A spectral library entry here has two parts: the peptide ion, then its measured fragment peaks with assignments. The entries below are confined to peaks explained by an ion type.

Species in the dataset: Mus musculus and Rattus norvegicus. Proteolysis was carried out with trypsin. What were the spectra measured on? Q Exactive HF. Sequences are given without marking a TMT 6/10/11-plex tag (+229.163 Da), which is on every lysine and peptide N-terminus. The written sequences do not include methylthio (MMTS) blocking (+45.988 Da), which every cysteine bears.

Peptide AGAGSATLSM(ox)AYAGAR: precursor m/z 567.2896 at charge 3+
136.075	60	immonium Y
158.091	42	y1-NH3
175.118	52	y1
207.111	21	int(AY-CO)
229.128	16	y2-NH3
230.169	85	cleaved tag
235.106	20	int(AY)
273.211	20	a1
286.149	15	y3-NH3
301.206	25	b1
303.176	20	y3
358.227	43	b2
373.203	17	int(SATL)
374.212	43	y4
401.269	23	a3
429.263	50	b3
486.285	76	b4
537.274	58	y5
545.321	52	a5
555.305	40	b5-H2O
573.315	100	b5
608.311	87	y6
616.355	27	a6
644.352	88	b6
691.347	38	y7-CH4SO
727.389	70	b7-H2O
745.399	89	b7
755.346	18	y7
778.380	87	y8-CH4SO
842.377	54	y8
858.482	15	b8
891.461	16	y9-CH4SO
Confidence: near certain

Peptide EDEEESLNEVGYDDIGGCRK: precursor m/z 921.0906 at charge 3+
136.075	14	immonium Y
230.169	100	cleaved tag
331.215	9	a1
359.210	14	b1
376.273	33	y1
454.750	57	y6^2
474.237	47	b2
512.265	38	y7^2
603.279	39	b3
679.819	13	y10^2
732.318	45	b4
833.363	12	a5
861.366	13	b5
915.418	39	prec-NH3^3
930.385	19	b6-H2O
948.391	14	b6
1061.481	16	b7
Confidence: near certain

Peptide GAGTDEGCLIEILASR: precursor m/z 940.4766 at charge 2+
112.086	7	immonium R-NH3
158.091	21	y1-NH3
175.118	41	y1
215.137	8	int(IE-CO)
230.169	72	cleaved tag
243.132	9	int(IE)
245.075	9	int(DE)
245.122	11	y2-NH3
259.194	20	a1
287.189	38	b1
330.232	18	a2
333.185	8	y3
358.224	20	b2
415.246	10	b3
559.353	38	y5
631.321	100	b5
760.359	20	b6
817.381	27	b7
931.464	42	prec-H2O^2
938.383	17	a8
966.378	31	b8
1079.462	23	b9
1120.569	12	y10
1249.619	43	y11
1321.583	32	b11
1522.708	8	y14
Confidence: near certain